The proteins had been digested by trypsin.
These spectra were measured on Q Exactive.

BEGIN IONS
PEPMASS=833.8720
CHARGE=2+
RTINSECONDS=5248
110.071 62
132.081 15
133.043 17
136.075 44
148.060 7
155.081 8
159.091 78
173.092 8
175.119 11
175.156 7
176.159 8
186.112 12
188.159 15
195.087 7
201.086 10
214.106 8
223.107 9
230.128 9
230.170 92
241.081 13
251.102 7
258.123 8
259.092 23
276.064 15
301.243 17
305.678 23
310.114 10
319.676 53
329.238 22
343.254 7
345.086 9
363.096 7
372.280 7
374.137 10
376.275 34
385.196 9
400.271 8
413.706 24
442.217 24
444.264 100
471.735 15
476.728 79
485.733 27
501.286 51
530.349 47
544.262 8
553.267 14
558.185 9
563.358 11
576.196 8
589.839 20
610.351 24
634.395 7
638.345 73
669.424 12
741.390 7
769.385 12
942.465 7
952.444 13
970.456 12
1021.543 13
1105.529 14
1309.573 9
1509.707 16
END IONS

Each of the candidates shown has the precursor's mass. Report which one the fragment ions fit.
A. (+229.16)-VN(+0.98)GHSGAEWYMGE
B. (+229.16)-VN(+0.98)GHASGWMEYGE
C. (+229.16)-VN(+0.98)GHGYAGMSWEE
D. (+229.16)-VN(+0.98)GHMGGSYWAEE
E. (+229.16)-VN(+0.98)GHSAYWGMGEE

(D)

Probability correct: 0.99
Fragment matches:
imm H	110.071
imm Y	136.075
y1	148.060
imm W	159.091
AE-CO internal	173.092
GH internal	195.087
AE internal	201.086
SY-CO internal	223.107
WA-CO internal	230.128
intact tag	230.170
SY internal	251.102
WA internal	258.123
y2-H2O	259.092
a1	301.243
N(+0.98)GH internal	310.114
b1	329.238
b6^2	413.706
b7^2	442.217
b2	444.264
b8-H2O^2	476.728
b8^2	485.733
b3	501.286
a4	610.351
b4	638.345
a5	741.390
b5	769.385
a8	942.465
b8-H2O	952.444
b8	970.456